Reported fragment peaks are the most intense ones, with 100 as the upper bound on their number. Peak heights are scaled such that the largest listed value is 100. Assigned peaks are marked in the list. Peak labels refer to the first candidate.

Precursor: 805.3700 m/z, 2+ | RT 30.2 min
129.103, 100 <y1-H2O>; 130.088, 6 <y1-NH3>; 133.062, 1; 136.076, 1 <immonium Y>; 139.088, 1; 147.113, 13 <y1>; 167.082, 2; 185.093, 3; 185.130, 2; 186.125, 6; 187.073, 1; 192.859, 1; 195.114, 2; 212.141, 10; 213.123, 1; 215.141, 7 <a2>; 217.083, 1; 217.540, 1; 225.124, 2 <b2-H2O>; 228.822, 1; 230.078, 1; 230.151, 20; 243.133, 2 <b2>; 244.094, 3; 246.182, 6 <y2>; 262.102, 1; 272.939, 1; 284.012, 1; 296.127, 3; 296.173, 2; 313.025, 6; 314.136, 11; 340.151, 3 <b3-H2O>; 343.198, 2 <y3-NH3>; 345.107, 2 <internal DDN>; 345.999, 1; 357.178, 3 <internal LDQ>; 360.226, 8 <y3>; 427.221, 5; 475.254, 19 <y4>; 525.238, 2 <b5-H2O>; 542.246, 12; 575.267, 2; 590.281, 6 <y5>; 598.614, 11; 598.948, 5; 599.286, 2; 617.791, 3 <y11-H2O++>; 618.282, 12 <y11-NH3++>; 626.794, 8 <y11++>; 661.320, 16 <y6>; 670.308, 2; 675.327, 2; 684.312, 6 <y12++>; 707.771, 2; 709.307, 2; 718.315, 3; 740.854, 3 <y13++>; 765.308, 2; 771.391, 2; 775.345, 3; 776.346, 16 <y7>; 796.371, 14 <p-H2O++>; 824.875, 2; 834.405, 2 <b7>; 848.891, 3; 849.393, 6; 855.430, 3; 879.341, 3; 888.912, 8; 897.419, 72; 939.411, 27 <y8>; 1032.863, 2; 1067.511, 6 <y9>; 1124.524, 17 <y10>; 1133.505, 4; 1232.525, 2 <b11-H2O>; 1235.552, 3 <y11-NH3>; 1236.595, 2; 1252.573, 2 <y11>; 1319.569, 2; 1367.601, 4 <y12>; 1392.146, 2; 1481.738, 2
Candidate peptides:
1. ELDQGKYDADDNVK	0.90
Modified residues: none
Theoretical neutral mass: 1608.7267 Da
Error: -0.8 ppm
Explained intensity: 56%
Bond coverage: 13 of 13
Neutral mass: 1608.725 Da

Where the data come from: The sample comes from Homo sapiens. Frag. method: HCD.